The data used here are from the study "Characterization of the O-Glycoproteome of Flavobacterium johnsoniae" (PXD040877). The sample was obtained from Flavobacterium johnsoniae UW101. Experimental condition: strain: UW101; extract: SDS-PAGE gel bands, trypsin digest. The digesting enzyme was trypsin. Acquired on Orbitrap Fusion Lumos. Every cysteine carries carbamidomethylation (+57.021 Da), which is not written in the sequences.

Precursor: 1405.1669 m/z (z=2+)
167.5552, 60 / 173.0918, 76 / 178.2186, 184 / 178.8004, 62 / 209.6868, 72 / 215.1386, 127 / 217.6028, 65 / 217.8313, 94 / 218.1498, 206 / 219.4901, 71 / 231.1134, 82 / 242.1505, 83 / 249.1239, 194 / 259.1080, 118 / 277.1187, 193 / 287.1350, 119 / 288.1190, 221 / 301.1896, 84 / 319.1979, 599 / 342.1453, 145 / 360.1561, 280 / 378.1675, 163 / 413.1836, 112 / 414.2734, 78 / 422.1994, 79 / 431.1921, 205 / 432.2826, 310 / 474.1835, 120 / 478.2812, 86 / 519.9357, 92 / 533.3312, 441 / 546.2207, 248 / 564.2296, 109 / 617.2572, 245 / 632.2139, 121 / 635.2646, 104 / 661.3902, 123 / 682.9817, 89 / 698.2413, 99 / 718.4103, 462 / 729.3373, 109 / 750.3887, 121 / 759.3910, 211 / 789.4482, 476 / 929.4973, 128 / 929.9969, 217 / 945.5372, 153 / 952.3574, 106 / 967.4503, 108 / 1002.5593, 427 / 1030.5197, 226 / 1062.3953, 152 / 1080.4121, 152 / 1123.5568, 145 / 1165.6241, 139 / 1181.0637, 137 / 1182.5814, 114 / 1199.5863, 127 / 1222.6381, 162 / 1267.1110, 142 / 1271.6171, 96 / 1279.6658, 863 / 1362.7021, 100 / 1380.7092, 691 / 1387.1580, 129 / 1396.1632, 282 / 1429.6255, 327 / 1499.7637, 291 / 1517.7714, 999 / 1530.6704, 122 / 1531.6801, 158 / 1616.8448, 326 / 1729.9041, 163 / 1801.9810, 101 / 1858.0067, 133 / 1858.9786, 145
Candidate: EFTADADSDGALVHTGGYGGVAGQTLTAK, confident, 99%
Theoretical neutral mass: 2808.3202 Da
Mass error: -0.4 ppm
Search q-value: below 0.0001
Ions assigned: 173.0918 -> internal TA; 215.1386 -> internal TL; 218.1498 -> y2; 242.1505 -> internal GAL; 249.1239 -> a2; 259.1080 -> b2-18; 277.1187 -> b2; 287.1350 -> internal GQT; 288.1190 -> internal TAD; 301.1896 -> y3-18; 319.1979 -> y3; 360.1561 -> b3-18; 378.1675 -> b3; 414.2734 -> y4-18; 431.1921 -> b4-18; 432.2826 -> y4; 533.3312 -> y5; 546.2207 -> b5-18; 564.2296 -> b5; 617.2572 -> b6-18; 635.2646 -> b6; 661.3902 -> y6; 718.4103 -> y7; 750.3887 -> y16-18^2; 759.3910 -> y16^2; 789.4482 -> y8; 929.4973 -> y20^2; 929.9969 -> y20^2 iso1; 945.5372 -> y10; 952.3574 -> b9; 1002.5593 -> y11; 1030.5197 -> y22^2; 1062.3953 -> b11-18; 1080.4121 -> b11; 1123.5568 -> y24^2; 1165.6241 -> y12; 1181.0637 -> y25^2; 1222.6381 -> y13; 1267.1110 -> y27^2; 1279.6658 -> y14; 1362.7021 -> y15-18; 1380.7092 -> y15; 1396.1632 -> p-18^2; 1429.6255 -> b14; 1499.7637 -> y16-18; 1517.7714 -> y16; 1530.6704 -> b15; 1531.6801 -> b15 iso1; 1616.8448 -> y17